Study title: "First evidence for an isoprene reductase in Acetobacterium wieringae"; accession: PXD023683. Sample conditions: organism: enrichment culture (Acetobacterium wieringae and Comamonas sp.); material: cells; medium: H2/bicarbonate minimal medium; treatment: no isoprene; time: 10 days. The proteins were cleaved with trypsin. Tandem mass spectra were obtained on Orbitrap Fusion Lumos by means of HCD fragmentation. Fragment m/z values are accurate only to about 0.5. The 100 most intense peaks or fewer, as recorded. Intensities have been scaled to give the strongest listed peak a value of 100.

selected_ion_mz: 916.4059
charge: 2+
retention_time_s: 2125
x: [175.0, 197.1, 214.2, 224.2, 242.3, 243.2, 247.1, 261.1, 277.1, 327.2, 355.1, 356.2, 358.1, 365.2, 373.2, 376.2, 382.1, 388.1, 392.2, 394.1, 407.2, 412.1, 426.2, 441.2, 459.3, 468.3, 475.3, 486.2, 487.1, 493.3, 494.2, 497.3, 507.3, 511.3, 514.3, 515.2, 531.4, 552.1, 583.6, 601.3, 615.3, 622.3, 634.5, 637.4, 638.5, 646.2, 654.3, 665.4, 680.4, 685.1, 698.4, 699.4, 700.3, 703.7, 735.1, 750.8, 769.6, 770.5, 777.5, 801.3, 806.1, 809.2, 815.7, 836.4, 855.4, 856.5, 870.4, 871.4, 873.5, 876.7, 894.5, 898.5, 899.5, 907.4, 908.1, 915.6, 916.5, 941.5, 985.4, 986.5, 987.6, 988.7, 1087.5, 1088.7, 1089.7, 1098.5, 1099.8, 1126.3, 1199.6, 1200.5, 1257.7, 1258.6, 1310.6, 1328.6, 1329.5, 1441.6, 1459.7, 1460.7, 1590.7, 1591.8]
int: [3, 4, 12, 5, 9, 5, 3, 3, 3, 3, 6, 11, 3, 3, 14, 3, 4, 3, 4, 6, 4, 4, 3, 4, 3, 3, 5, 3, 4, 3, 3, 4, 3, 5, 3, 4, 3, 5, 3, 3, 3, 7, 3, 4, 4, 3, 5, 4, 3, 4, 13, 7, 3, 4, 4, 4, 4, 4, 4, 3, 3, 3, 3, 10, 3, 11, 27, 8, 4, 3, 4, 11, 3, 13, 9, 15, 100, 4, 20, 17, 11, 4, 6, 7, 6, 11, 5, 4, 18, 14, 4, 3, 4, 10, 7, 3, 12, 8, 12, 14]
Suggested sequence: QLMMETLDGDYQTMR
Conf.: confident
Molecular formula: C75H122N20O27S3
Calculated monoisotopic mass: 1830.7950 Da
Mass error: +1.2 ppm
Order not fixed by the main ion series: Q1-L2, G9-D10, Y11-Q12, T13-M14
Identified fragments: 175.0 y1+, 407.2 y3+, 698.4 y5+, 870.4 y7+, 985.4 y8+, 493.3 y8++, 1098.5 y9+, 1199.6 y10+, 1328.6 y11+, 1459.7 y12+, 1590.7 y13+, 242.3 b2+, 373.2 b3+, 680.4 y5-H2O+, 1310.6 y11-H2O+, 1441.6 y12-H2O+, 224.2 b2-H2O+, 355.1 b3-H2O+, 356.2 b3-NH3+, 486.2 b4-H2O+, 615.3 b5-H2O+, 214.2 a2+, 907.4 precursor-H2O++, 699.4 y5+ M+1, 871.4 y7+ M+1, 1200.5 y10+ M+1, 1329.5 y11+ M+1, 1460.7 y12+ M+1, 1591.8 y13+ M+1